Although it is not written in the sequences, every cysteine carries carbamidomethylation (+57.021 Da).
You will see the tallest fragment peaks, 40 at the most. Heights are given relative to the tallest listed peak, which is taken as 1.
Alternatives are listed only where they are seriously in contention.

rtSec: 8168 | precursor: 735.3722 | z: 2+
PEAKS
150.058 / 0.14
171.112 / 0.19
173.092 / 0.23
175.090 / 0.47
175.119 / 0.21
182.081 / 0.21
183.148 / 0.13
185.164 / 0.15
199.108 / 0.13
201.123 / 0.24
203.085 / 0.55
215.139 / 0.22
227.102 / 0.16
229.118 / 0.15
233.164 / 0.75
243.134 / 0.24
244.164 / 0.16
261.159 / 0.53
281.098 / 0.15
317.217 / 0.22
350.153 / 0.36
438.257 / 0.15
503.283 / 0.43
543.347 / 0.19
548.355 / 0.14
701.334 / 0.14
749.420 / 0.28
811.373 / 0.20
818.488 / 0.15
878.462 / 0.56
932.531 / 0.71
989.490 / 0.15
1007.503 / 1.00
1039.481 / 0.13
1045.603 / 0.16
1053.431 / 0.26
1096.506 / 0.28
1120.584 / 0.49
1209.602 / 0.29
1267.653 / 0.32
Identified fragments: 171.112 (GI internal), 175.090 (a_2+), 203.085 (b_2+), 215.139 (LE-CO internal), 233.164 (FL-CO internal), 243.134 (LE internal), 261.159 (FL internal), 317.217 (y_3+), 350.153 (b_3+), 503.283 (y_5+), 749.420 (y_7+), 878.462 (y_8+), 989.490 (y_9-H2O+), 1007.503 (y_9+), 1120.584 (y_10+), 1267.653 (y_11+)
Proposed sequence: AMFLEEFVGEGIK
ID confidence: very strong
Also possible: n/a
Modified residues: none
Elemental formula: C68H104N14O20S
Intensity explained: 58%
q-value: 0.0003
Observed mass: 1468.730 Da
Order taken from the database: A1-M2, F7-V8, G9-E10, G11-K13

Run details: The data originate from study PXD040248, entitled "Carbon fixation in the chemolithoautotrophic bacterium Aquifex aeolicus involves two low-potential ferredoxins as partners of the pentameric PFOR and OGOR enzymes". The sample is from Aquifex aeolicus. Sample details: strain: VF5; material: cells; medium: SME mineral medium with thiosulfate under H2/CO2; time: late exponential phase; extract: total protein extract (5% SDS), S-Trap digestion. Proteolysis was carried out with trypsin. The fragmentation method was HCD, and the measurements were made on Q Exactive.